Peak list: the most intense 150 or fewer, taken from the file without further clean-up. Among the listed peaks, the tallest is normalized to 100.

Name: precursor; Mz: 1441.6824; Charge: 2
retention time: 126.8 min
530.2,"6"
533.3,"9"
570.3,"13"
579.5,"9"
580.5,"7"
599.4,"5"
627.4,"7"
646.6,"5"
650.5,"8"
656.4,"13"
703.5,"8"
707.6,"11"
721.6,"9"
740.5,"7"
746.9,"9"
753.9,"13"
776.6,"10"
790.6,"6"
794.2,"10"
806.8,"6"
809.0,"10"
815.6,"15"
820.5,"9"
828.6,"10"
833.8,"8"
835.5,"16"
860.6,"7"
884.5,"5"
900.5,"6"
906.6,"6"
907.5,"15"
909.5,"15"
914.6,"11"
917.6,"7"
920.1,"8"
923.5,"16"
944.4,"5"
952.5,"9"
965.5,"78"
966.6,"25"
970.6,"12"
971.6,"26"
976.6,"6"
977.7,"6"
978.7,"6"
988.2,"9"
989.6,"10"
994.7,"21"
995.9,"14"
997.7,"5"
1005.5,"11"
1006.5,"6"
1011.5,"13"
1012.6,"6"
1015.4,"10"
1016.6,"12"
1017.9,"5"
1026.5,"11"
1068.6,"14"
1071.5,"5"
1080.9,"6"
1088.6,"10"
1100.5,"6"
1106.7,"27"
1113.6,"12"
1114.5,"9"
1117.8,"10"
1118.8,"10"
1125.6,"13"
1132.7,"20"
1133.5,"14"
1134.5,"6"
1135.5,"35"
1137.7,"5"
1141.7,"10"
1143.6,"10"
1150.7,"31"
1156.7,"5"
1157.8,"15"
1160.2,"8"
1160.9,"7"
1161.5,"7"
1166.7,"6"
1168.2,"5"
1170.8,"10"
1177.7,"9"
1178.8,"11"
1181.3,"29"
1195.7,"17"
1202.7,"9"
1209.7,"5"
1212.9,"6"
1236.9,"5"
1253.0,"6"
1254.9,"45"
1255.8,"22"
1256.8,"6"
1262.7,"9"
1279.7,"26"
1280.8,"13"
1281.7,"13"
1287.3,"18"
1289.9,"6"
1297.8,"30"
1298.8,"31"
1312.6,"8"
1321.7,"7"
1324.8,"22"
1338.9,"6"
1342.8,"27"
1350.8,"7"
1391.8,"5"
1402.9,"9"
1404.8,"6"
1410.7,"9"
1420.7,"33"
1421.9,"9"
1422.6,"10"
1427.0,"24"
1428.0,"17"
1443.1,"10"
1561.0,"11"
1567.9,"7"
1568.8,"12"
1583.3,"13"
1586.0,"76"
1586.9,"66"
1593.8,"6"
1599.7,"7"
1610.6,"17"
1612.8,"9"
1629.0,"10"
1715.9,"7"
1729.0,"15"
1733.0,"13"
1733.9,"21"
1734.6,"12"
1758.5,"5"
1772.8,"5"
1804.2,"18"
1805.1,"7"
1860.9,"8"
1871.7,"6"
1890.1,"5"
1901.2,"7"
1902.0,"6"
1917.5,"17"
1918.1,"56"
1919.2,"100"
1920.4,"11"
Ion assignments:
579.5,y5
707.6,y6
907.5,y8
994.7,y9
1157.8,y10
1254.9,y11
1586.0,y14
1733.0,y15
1804.2,y16
1918.1,y17
1181.3,y21^2+
1287.3,y23^2+
650.5,b6
721.6,b7
965.5,b9
1150.7,b11
1297.8,b12
776.6,y7-18
976.6,y9-18
977.7,y9-17
1236.9,y11-18
1324.8,y12-17
1567.9,y14-18
1715.9,y15-17
703.5,b7-18
1132.7,b11-18
1279.7,b12-18
966.6,b9 isotope
995.9,y9 isotope
1133.5,b11-18 isotope
1255.8,y11 isotope
1298.8,b12 isotope
1586.9,y14 isotope
1805.1,y16 isotope
Rank 1: (pyro)-QPTPDKAEDNAFFPSPYSLSQYTAPK
How sure: 99%
Error: +1.9 ppm; Matched intensity: 38%; Backbone bonds with an ion: 14 of 25; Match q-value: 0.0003; Source protein: Protein/nucleic acid deglycase HchA (hchA, A6QEK3); Species: Staphylococcus aureus; Order not shown by the fragments: Q1-T3, P4-D5, E8-D9, F13-S15, L19-S20, Y22-K26

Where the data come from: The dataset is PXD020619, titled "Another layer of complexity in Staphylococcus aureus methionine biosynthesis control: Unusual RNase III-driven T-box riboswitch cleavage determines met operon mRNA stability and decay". Sample organism: Staphylococcus aureus subsp. aureus str. Newman. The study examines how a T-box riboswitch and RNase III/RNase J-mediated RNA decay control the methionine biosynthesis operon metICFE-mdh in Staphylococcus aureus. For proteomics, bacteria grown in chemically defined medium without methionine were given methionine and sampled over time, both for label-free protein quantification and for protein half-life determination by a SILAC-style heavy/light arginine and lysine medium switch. Cleaved with trypsin. The fragmentation method was CID. Expect fragment mass errors of up to 0.5 m/z.